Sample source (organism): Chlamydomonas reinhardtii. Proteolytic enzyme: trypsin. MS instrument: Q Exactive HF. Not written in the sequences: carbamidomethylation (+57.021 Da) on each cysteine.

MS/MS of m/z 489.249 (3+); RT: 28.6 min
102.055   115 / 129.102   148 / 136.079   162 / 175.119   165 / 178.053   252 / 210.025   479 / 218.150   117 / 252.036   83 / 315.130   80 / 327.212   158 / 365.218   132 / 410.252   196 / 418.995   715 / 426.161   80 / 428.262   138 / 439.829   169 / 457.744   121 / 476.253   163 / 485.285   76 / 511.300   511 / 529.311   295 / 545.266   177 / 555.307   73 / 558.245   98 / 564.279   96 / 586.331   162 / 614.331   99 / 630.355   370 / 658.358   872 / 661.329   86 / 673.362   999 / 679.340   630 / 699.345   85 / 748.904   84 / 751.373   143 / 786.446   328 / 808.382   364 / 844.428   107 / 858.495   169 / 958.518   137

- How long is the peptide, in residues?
  Length: 13 residues.

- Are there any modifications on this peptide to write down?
  No, none to report.

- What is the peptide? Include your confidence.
  1. RAVTTEEGEQFAK (prob. 99%)

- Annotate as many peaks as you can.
  imm E (102.055) | y1-H2O (129.102) | y2 (218.150) | internal-GEQ (315.130) | b3 (327.212) | y3 (365.218) | b4-H2O (410.252) | b4 (428.262) | y4-NH3 (476.253) | b5-H2O (511.300) | b5 (529.311) | a6 (630.355) | b6 (658.358) | y6-H2O (661.329) | y6 (679.340) | y7 (808.382) | b8 (844.428)

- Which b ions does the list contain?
  b3, b4, b5, b6 and b8.